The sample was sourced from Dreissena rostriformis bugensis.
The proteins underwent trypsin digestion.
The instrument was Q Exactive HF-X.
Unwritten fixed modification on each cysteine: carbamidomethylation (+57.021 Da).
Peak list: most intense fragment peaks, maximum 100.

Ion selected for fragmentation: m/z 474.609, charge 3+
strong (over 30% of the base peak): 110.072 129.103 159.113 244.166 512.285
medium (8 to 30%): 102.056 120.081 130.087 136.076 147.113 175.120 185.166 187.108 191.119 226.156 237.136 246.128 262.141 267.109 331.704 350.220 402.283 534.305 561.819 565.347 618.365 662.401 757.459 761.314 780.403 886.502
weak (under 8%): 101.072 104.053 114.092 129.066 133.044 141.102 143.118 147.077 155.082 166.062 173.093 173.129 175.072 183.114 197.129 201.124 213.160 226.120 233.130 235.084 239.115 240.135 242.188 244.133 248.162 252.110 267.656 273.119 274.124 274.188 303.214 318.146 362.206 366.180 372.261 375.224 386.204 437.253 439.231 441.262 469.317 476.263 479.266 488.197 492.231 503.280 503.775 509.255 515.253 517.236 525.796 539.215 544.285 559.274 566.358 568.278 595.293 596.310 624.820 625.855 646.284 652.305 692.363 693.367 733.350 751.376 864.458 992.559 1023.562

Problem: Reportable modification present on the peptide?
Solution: No, there is none to report.

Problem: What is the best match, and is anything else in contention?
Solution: SVIVHEGSQLKPK
ID confidence: confident
Other contenders: n/a

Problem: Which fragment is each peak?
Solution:
- 147.113: y1
- 244.166: y2
- 372.261: y3
- 757.459: y7
- 886.502: y8
- 1023.562: y9
- 512.285: y9(2+)
- 561.819: y10(2+)
- 618.365: y11(2+)
- 187.108: b2
- 129.103: y1-H2O
- 130.087: y1-NH3
- 226.156: y2-H2O
- 503.280: y9-H2O(2+)
- 503.775: y9-NH3(2+)
- 159.113: a2
- 273.119: int(GSQ)
- 350.220: int(IVH)
- 366.180: int(VHE)
- 386.204: int(GSQL)
- 479.266: int(IVHE)
- 101.072: immonium Q
- 102.056: immonium E
- 110.072: immonium H

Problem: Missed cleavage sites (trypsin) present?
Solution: Count: 0.

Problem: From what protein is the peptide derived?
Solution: Ribosomal protein eL8/eL30/eS12/Gadd45 domain-containing protein (DPMN_032528, A0A9D4M3X6, Dreissena polymorpha), residues 102 to 114.